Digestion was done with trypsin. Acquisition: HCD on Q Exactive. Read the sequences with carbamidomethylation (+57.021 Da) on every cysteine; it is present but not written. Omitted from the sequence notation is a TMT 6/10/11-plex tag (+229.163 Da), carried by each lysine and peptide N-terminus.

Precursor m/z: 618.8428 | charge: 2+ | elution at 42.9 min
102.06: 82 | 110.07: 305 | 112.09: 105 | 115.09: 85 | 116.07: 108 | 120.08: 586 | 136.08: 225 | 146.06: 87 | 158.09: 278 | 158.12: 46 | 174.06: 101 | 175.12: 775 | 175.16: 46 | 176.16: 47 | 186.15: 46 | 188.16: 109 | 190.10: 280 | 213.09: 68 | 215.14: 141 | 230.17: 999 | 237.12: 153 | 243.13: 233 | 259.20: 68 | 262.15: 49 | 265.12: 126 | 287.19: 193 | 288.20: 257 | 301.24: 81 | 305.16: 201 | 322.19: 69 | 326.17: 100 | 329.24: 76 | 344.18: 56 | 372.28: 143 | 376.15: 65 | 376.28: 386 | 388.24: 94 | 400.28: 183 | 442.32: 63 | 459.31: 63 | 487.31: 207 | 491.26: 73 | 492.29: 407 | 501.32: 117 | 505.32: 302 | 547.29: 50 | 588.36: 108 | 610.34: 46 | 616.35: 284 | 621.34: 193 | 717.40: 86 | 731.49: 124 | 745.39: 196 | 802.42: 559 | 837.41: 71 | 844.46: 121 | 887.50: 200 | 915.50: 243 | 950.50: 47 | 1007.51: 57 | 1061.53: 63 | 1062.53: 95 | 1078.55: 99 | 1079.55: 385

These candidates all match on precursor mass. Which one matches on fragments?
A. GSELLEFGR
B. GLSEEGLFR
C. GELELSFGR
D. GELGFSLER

Candidate B.

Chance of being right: 99%
Annotated peaks: cleaved tag at 230.17, y1 at 175.12, immonium F at 120.08, b6 at 802.42, y4 at 492.29, b4 at 616.35, y1-NH3 at 158.09, b7 at 915.50, b3 at 487.31, y2-NH3 at 305.16, a7 at 887.50, b5 at 745.39, y5 at 621.34, b1 at 287.19, b2 at 400.28, a2 at 372.28, a4 at 588.36, immonium R-NH3 at 112.09, a5 at 717.40, immonium E at 102.06, y7 at 837.41, y2 at 322.19, a1 at 259.20, a3 at 459.31, y8 at 950.50